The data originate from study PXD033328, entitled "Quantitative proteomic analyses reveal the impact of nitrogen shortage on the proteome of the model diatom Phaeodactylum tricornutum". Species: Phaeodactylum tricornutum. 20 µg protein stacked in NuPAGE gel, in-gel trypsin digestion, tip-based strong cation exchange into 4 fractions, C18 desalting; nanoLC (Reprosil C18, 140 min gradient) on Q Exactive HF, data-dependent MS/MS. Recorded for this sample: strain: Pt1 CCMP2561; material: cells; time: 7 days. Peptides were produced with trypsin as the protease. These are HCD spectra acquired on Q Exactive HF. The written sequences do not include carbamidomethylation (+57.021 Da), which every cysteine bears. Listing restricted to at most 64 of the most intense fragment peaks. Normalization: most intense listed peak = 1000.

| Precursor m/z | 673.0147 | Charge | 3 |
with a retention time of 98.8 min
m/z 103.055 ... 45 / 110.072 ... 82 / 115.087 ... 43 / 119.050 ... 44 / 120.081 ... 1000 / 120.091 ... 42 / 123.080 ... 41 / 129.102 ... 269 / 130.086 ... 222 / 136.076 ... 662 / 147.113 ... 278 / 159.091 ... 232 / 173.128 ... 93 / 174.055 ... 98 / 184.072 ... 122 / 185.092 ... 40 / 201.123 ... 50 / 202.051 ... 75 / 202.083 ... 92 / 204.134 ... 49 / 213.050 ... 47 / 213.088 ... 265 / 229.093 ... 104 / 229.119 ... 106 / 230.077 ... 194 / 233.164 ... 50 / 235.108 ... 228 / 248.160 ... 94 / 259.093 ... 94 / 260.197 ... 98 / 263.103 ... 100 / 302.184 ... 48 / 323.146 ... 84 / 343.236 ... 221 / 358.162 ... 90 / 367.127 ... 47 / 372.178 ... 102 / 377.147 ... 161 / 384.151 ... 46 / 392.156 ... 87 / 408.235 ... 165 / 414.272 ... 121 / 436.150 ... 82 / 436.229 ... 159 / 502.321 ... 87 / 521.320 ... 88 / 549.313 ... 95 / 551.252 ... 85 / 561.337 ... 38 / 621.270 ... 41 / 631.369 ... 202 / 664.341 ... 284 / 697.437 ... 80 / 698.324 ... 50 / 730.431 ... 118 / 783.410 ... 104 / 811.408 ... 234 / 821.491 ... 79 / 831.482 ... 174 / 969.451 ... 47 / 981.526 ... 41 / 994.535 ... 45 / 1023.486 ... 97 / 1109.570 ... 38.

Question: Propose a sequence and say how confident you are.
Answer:
* IANHIDFPDYTVEELLK: 0.99

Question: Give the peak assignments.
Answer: y1 +K = 147.11, y2 +L = 260.20, y4 +EL = 502.32, y5 +E = 631.37, y6 +V = 730.43, y7 +T = 831.48, y8 +Y = 994.54, y9 +D = 1109.57, b4 = 436.23, b5 +I = 549.31, b6 +D = 664.34, b7 +F = 811.41, b9 +PD = 1023.49, y1-H2O = 129.10, y1-NH3 = 130.09, a4 = 408.24, a5 = 521.32, a7 = 783.41, TV-CO internal = 173.13, PD-CO internal = 185.09, TV internal = 201.12, PD internal = 213.09, ID internal = 229.12, DF-CO internal = 235.11, EE internal = 259.09, DF internal = 263.10, ANH internal = 323.15, VEE internal = 358.16, EEL internal = 372.18, imm H = 110.07, imm F = 120.08, imm Y = 136.08

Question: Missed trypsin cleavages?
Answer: No, none.

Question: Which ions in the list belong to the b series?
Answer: b4, b5, b6, b7 and b9.